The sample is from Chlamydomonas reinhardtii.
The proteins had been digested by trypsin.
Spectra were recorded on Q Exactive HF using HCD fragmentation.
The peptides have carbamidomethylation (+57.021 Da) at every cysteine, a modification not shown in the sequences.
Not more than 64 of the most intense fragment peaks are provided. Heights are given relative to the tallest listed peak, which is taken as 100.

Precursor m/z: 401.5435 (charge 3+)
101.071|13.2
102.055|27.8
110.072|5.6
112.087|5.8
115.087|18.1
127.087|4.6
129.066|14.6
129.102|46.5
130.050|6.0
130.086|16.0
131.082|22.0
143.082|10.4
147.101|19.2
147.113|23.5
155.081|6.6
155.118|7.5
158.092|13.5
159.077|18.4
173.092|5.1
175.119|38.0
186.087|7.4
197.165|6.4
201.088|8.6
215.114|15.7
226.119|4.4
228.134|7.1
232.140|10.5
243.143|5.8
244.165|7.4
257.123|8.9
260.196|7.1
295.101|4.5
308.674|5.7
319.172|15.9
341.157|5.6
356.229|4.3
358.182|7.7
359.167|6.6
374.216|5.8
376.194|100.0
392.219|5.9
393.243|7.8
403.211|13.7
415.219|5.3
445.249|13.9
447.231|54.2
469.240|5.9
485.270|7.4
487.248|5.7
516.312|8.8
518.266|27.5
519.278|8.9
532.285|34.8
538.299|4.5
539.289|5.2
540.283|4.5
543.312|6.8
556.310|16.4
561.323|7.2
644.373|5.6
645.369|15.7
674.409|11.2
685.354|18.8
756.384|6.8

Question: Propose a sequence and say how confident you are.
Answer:
1. KNLEAEAAGSGR (99%)

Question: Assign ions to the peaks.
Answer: 175.119: y(1), 232.140: y(2), 319.172: y(3), 376.194: y(4), 447.231: y(5), 518.266: y(6), 243.143: b(2), 356.229: b(3), 485.270: b(4), 556.310: b(5), 685.354: b(6), 756.384: b(7), 158.092: y(1)-NH3, 215.114: y(2)-NH3, 358.182: y(4)-H2O, 359.167: y(4)-NH3, 226.119: b(2)-NH3, 538.299: b(5)-H2O, 539.289: b(5)-NH3, 101.071: int(AG-CO), 115.087: int(AA-CO), 129.066: int(AG), 143.082: int(AA), 173.092: int(EA-CO), 201.088: int(EA), 228.134: int(NL), 102.055: imm. E, 112.087: imm. R-NH3

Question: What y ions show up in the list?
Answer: y1, y2, y3, y4, y5 and y6.

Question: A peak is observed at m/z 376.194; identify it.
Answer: m/z 376.194 is y(4): the last 4 residues (GSGR), charge 1+.

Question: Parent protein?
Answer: Cilia- and flagella-associated protein 77 (CFAP77, A8IB22), residues 185 to 196; it is shared, with other genes numbering 1.

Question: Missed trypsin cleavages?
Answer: 1: after K1.